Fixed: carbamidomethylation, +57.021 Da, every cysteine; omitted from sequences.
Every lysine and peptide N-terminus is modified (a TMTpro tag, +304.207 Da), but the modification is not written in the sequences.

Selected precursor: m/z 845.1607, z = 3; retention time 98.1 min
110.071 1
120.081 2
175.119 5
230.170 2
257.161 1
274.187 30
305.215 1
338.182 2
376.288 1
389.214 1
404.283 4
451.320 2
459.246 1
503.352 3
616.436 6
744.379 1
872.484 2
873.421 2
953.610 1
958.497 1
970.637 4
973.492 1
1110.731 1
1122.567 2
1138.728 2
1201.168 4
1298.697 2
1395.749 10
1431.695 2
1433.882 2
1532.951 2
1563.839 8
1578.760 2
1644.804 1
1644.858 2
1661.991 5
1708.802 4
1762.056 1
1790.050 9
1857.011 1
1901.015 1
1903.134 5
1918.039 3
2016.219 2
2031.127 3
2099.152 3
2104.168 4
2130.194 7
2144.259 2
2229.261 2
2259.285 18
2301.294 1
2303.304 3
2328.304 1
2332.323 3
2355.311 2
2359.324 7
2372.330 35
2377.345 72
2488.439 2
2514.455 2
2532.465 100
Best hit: VVLPTRPAPPTVEQILEDVR
ID confidence: very strong, 99%
Mods: only the fixed ones
Formula: C108[13C]7H194N28[15N]2O33
Mass error: +0.1 ppm
Matched intensity: 30%
Cleavages seen: 15 of 19
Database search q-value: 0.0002
Protein match: UPF0449 protein C19orf25 homolog (Q6AY72)
Protein positions: 9-28
Taxon: Rattus norvegicus
Measured neutral mass: 2532.460 Da
Order not shown by the fragments: P4-R6, P7-A8, P10-T11
Fragment matches: 175.119 -> y1+; 257.161 -> y2-NH3+; 274.187 -> y2+; 305.215 -> whole tag; 376.288 -> a1+; 389.214 -> y3+; 404.283 -> b1+; 503.352 -> b2+; 616.436 -> b3+; 872.484 -> y7+; 953.610 -> b6-NH3+; 970.637 -> b6+; 1110.731 -> a8+; 1138.728 -> b8+; 1298.697 -> y11+; 1395.749 -> y12+; 1433.882 -> b11+; 1532.951 -> b12+; 1563.839 -> y14+; 1661.991 -> b13+; 1762.056 -> a14+; 1790.050 -> b14+; 1901.015 -> y17-NH3+; 1903.134 -> b15+; 1918.039 -> y17+; 2016.219 -> b16+; 2031.127 -> y18+; 2130.194 -> y19+

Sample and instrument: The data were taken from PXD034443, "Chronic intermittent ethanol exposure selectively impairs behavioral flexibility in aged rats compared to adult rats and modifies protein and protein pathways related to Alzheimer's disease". The biological source of the sample is Rattus norvegicus. Recorded for this sample: material: hippocampus; time: young adult (8 weeks old at start); tmt mix: ethanol gavage and water gavage rats; fraction: 6. The protein sample was treated with trypsin for digestion. The mass spectrometer used for acquisition was Q Exactive HF.